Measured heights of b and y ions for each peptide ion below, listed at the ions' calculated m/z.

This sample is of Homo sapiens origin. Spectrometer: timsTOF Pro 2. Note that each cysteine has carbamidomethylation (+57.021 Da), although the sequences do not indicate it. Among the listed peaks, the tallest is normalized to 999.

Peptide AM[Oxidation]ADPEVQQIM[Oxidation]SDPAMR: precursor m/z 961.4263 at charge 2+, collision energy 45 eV
405.144	999	b4+
474.249	445	y4+
676.308	375	y6+
730.308	531	b7+
823.344	484	y7+
858.366	343	b8+
986.425	827	b9+
1064.486	273	y9+
1099.509	421	b10+
1192.545	468	y10+
1291.613	320	y11+
1333.576	180	b12+
1448.603	414	b13+
1517.709	414	y13+

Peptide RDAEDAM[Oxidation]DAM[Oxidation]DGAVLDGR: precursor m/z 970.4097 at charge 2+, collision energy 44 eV
472.215	599	b4+
559.320	752	y5+
587.242	580	b5+
658.279	875	b6+
687.378	580	y7+
802.405	523	y8+
920.341	999	b8+
1020.478	676	y10+
1135.505	247	y11+
1253.441	276	b11+

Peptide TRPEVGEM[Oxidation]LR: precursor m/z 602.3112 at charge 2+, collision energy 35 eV
258.156	895	b2+
435.238	999	y3+
484.251	192	b4+
583.320	791	b5+
640.341	176	b6+
720.371	416	y6+
769.384	224	b7+
916.419	384	b8+
946.466	727	y8+
1029.503	240	b9+

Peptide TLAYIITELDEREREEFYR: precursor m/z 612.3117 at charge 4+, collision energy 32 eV
449.239	592	b4+
714.829	776	y10++
771.371	999	y11++
886.416	737	y13++
942.958	679	y14++
999.500	892	y15++

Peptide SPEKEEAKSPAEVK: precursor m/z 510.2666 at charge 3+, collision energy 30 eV
442.230	434	b4+
543.314	908	y5+
571.272	696	b5+
630.346	504	y6+
642.309	999	b12++
672.854	686	y12++
691.844	484	b13++
700.315	706	b6+
758.441	394	y7+
771.352	666	b7+

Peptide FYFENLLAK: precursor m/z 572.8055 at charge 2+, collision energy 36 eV
218.150	261	y2+
311.139	332	b2+
331.234	291	y3+
444.318	198	y4+
458.207	280	b3+
558.361	294	y5+
687.404	384	y6+
814.377	127	b6+
834.472	999	y7+
997.535	313	y8+

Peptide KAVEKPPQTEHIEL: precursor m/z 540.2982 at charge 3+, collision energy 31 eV
490.282	406	b9++
511.287	293	y4+
532.275	253	y9++
554.803	266	b10++
556.345	446	b5+
623.333	999	b11++
660.843	599	y11++
679.875	666	b12++
710.378	500	y12++
741.378	406	y6+
745.896	413	y13++
878.509	166	b8+
966.489	206	y8+
979.557	320	b9+
1063.542	380	y9+
1108.600	486	b10+
1191.637	220	y10+

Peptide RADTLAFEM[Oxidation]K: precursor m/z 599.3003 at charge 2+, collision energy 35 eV
228.146	460	b2+
343.172	817	b3+
444.220	434	b4+
557.304	469	b5+
570.259	652	y4+
628.341	599	b6+
641.296	721	y5+
775.410	999	b7+
855.428	739	y7+
904.452	617	b8+
1051.488	78	b9+

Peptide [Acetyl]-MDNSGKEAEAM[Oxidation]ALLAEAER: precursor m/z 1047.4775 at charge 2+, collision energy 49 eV
289.085	694	b2+
304.162	917	y2+
575.278	247	y5+
688.362	552	y6+
801.446	611	y7+
804.319	505	b7+
872.484	999	y8+
1075.436	435	b10+
1090.556	764	y10+
1290.636	611	y12+
1419.678	235	y13+
1519.677	999	b14+